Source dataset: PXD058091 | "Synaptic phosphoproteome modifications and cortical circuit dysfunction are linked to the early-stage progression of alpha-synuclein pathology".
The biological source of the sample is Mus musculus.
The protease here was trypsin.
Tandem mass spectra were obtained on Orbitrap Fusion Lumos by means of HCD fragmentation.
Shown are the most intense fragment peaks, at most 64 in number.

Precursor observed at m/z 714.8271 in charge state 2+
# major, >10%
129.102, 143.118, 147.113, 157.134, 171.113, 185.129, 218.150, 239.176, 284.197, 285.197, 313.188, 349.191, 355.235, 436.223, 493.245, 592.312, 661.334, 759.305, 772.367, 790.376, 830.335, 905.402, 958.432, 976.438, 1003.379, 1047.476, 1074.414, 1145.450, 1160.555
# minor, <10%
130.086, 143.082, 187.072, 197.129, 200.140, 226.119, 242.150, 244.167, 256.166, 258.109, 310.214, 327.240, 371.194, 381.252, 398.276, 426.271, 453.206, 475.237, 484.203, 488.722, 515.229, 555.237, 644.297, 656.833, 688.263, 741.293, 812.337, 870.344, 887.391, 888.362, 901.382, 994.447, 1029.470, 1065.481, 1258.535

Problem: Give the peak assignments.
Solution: 129.102 (y1-H2O+), 130.086 (y1-NH3+), 143.082 (AA internal), 143.118 (a2+), 147.113 (y1+), 157.134 (LA-CO internal), 171.113 (b2+), 185.129 (LA internal), 187.072 (AD internal), 200.140 (y2-H2O+), 218.150 (y2+), 256.166 (LAA internal), 258.109 (AAD internal), 284.197 (b3+), 327.240 (a4+), 349.191 (y3+), 355.235 (b4+), 371.194 (LAAD internal), 398.276 (a5+), 426.271 (b5+), 436.223 (y4+), 453.206 (y9-H3PO4++), 475.237 (y5-H2O+), 488.722 (y10-H3PO4++), 493.245 (y5+), 592.312 (y6+), 661.334 (y7-H3PO4+), 741.293 (y7-H2O+), 759.305 (y7+), 790.376 (y8-H3PO4+), 870.344 (y8-H2O+), 888.362 (y8+), 905.402 (y9-H3PO4+), 976.438 (y10-H3PO4+), 1003.379 (y9+), 1047.476 (y11-H3PO4+), 1074.414 (y10+), 1145.450 (y11+), 1160.555 (y12-H3PO4+), 1258.535 (y12+)

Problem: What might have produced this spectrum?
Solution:
  GILAADES[+79.9663]VGSMAK - 99%

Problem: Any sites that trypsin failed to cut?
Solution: Missed cleavages: none.

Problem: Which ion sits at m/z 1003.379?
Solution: m/z 1003.379 represents y9+, namely the last 9 residues (DESVGSMAK), charge 1+.